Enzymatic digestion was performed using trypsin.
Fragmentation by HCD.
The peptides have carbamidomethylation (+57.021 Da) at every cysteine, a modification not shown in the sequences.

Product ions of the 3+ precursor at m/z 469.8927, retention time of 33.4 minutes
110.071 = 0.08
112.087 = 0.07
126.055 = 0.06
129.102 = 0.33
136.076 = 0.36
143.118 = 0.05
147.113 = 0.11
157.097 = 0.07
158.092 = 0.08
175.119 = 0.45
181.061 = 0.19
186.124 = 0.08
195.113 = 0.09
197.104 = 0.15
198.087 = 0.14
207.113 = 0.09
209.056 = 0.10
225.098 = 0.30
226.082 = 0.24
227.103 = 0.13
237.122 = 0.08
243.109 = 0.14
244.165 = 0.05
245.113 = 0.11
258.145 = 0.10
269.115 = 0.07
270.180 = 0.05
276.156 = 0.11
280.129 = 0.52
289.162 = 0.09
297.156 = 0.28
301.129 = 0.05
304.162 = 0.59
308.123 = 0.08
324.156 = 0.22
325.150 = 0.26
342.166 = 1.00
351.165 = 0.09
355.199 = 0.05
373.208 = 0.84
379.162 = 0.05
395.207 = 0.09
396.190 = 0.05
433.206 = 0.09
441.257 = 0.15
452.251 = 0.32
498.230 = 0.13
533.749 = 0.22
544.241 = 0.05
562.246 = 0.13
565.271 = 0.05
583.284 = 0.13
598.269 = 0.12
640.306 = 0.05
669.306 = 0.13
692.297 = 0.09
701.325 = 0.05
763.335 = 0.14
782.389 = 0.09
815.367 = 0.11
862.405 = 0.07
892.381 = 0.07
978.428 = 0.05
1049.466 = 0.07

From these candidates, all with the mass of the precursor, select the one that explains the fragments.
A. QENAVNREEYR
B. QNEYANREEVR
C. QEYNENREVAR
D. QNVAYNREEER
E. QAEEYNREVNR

D, peptide QNVAYNREEER. Ion matches (b and y): 2 for A, 4 for B, 2 for C, 9 for D and 3 for E.

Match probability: 0.99
Peak identities: 304.162 -> y2; 175.119 -> y1; 136.076 -> imm(Y); 225.098 -> b2-H2O; 325.150 -> b3-NH3; 226.082 -> b2-NH3; 533.749 -> y8 2+; 243.109 -> b2; 498.230 -> y7 2+; 562.246 -> y4; 583.284 -> y9 2+; 815.367 -> y6-NH3; 351.165 -> y5-NH3 2+; 433.206 -> y3; 395.207 -> b4-H2O; 158.092 -> y1-NH3; 112.087 -> imm(R-NH3); 1049.466 -> y8-NH3; 701.325 -> y5-NH3; 640.306 -> y10 2+; 396.190 -> b4-NH3; 978.428 -> y7-NH3; 544.241 -> y4-H2O